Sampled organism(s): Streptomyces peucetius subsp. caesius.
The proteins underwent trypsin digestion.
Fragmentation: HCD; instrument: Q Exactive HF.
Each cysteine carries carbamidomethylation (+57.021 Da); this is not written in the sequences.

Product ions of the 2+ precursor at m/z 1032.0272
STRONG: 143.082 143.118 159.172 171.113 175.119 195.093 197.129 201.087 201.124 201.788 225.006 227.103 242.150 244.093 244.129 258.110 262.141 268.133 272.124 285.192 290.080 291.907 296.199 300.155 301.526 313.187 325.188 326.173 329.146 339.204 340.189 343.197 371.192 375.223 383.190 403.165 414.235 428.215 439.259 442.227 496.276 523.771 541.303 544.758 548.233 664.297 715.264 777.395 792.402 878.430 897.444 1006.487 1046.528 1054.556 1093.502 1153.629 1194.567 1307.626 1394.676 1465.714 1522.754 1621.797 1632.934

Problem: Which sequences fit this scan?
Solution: GLAAEVGASLTSGATICEIKD, 0.99

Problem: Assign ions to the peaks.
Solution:
  242.150 b3
  1522.754 y15
  664.297 y5
  1194.567 y11
  262.141 y2
  171.113 b2
  1006.487 y9
  403.165 internal-ICE
  1394.676 y13
  143.118 a2
  313.187 b4
  290.080 internal-CE
  414.235 a5
  442.227 b5
  272.124 internal-AAE
  375.223 y3
  1465.714 y14
  1621.797 y16
  1093.502 y10
  878.430 y7
  201.124 internal-SL
  143.082 internal-AA
  201.087 internal-AE
  343.197 internal-GATI
  1307.626 y12
  300.155 internal-AEV
  371.192 internal-AAEV
  244.129 y2-H2O
  777.395 y6
  285.192 a4
  541.303 b6

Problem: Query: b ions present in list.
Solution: b2, b3, b4, b5 and b6.

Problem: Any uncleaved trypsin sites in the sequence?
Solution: 1: after K20.

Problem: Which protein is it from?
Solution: biotin carboxylase (OGH68_23045, A0ABY6IAS3), residues 563 to 583.

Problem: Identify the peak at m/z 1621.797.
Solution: Ion y16 is the peak at m/z 1621.797: the last 16 residues (VGASLTSGATICEIKD), charge 1+.